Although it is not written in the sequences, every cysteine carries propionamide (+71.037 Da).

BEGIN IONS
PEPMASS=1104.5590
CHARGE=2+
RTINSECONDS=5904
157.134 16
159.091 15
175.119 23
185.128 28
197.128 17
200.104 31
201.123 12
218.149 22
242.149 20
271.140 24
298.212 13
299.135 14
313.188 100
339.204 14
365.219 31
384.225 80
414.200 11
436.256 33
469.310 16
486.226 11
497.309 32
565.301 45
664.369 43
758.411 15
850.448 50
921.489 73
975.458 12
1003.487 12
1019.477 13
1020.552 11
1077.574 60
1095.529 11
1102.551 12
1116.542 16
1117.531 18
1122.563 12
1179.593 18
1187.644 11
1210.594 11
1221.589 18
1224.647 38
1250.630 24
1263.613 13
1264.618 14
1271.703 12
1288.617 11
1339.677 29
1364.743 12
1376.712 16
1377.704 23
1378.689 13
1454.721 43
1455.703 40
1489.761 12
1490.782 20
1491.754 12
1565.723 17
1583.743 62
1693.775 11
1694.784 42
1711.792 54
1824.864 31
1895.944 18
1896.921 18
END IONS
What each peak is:
ion	m/z
a2	157.13
Imm-W	159.09
b2	185.13
AQ internal	200.10
y2-NH3	201.12
y2	218.15
LQ internal	242.15
AQA internal	271.14
b3	313.19
y3	365.22
b4	384.23
y4	436.26
b5	497.31
y5	565.30
y6	664.37
y7	850.45
y8	921.49
y18-H2O²⁺	1003.49
y9	1020.55
y10	1077.57
y11	1224.65
y12	1339.68
y14-H2O	1565.72
y14	1583.74
y15-H2O	1693.78
y15-NH3	1694.78
y15	1711.79
y16	1824.86
y17	1895.94
Peptide: LAQALQEDDFGVAWVEAFAK (very strong)
Modified residues: none
Elemental formula: C102H150N24O31
Backbone bonds with an ion: 16 of 19
Source protein: Something about silencing protein 10 (UTP3, Q9NQZ2)
Position in protein: 172-191
Species: Homo sapiens

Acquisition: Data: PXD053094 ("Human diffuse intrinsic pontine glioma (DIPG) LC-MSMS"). The sample comes from Homo sapiens. The digesting enzyme was trypsin. How were the spectra acquired? On Q Exactive HF, using HCD.